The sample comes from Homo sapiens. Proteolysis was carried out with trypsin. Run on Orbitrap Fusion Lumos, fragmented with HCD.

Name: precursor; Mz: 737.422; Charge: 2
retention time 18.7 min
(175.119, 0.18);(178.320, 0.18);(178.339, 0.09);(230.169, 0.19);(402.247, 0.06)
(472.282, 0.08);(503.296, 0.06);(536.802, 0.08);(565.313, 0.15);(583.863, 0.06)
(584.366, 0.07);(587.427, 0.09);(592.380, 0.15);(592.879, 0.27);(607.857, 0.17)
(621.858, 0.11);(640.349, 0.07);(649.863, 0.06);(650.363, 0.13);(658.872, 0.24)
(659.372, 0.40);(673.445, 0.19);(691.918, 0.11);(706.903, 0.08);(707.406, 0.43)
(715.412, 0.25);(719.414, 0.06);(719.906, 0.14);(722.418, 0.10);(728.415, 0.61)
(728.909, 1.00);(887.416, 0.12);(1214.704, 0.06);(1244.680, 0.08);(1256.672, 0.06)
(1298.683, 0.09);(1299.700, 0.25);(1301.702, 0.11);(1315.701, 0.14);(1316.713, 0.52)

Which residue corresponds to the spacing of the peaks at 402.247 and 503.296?
Subtraction gives 101.049, which matches the residue mass of threonine (T) (101.048).

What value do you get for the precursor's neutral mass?
From (m/z − 1.00728) × 2 we get 1472.829 Da.

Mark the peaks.
y1 at 175.12; tag ion at 230.17; y4 at 402.25; y5 at 503.30; b5^2 at 536.80; b6^2 at 565.31; b1 at 587.43; b7^2 at 621.86; y6 at 640.35; b8^2 at 650.36; parent-H2O^2 at 728.42; parent-NH3^2 at 728.91; y8 at 887.42

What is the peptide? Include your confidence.
(+229.16)-K(+229.16)SC(+57.02)HTGLGR [98%]